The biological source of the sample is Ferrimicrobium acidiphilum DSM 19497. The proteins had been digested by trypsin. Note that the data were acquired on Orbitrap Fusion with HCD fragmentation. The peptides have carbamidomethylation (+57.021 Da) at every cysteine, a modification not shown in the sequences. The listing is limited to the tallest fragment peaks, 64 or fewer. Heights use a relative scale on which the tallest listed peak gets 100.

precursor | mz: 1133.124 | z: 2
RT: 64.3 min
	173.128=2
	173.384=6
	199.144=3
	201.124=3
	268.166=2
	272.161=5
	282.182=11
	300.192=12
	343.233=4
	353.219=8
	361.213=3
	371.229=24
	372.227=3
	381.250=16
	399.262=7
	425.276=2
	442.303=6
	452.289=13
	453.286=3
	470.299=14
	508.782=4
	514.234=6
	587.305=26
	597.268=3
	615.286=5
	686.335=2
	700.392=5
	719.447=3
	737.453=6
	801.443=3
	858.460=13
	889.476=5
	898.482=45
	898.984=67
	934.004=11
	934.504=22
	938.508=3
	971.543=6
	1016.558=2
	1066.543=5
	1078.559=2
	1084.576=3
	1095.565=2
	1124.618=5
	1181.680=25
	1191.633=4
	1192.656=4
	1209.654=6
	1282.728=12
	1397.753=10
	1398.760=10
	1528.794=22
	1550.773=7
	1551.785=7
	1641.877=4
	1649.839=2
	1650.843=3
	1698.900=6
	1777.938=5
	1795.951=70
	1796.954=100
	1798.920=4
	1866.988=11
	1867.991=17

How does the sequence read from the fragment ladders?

Charge 2+ and m/z 1133.124 put the neutral mass of the precursor at 2264.233 Da.

y series, C-terminal residue first, counted from water plus a proton (19.018):
y? 361.213: +342.195 = a gap that could be R + W
y? 587.305: +226.092 = a gap that could be E + P
y? 700.392: +113.087 = L/I
y? 801.443: +101.051 = T
y? 858.460: +57.017 = G
y? 971.543: +113.083 = L/I
y? 1181.680: +210.137 = a gap that could be L/I + P
y? 1282.728: +101.048 = T
y? 1397.753: +115.025 = D
y? 1528.794: +131.041 = M
y? 1641.877: +113.083 = L/I
y? 1698.900: +57.023 = G
y? 1795.951: +97.051 = P
y? 1866.988: +71.037 = A
The last y ion falls 398.25 short of MH+, which corresponds to residues left unassigned

b ladder from the N-terminus, baseline proton = 1.007:
b2 199.144: +198.137 = a mass that would fit V + V
b3 300.192: +101.048 = T
b4 399.262: +99.070 = V
b5 470.299: +71.037 = A
b? 737.453: +267.154 = residues left unassigned
b? 1084.576: +347.123 = residues left unassigned

The steps fix (198.137 Da)TVAPGLMDT(210.137 Da)LGTL(226.092 Da)(342.195 Da), where a mass stands for residues that they leave open. Each L may be isoleucine.

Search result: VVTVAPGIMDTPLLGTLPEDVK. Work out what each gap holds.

198.137: VV, 198.137 by calculation
210.137: PL, 210.137 by calculation
226.092: PE, 226.095 by calculation
342.195: DVK, 342.190 by calculation
The whole peptide comes to 2264.234 Da, against 2264.233 measured.

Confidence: 0.99
Peak identities:
- 173.128: internal VT-CO
- 199.144: b2
- 201.124: internal VT
- 268.166: internal VAP
- 272.161: internal TVA
- 282.182: b3-H2O
- 300.192: b3
- 361.213: y3
- 371.229: internal VTVA
- 381.250: b4-H2O
- 399.262: b4
- 425.276: internal TPLL
- 442.303: a5
- 452.289: b5-H2O
- 470.299: b5
- 514.234: internal PGIMD
- 587.305: y5
- 615.286: internal PGIMDT
- 700.392: y6
- 719.447: b8-H2O
- 737.453: b8
- 801.443: y7
- 858.460: y8
- 889.476: y17-H2O 2+
- 898.482: y17 2+
- 898.984: y17 2+ isotope
- 934.004: y18 2+
- 934.504: y18 2+ isotope
- 971.543: y9
- 1084.576: b11
- 1124.618: precursor-NH3 2+
- 1181.680: y11
- 1282.728: y12
- 1397.753: y13
- 1398.760: y13 isotope
- 1528.794: y14
- 1641.877: y15
- 1698.900: y16
- 1777.938: y17-H2O
- 1795.951: y17
- 1796.954: y17 isotope
- 1866.988: y18
- 1867.991: y18 isotope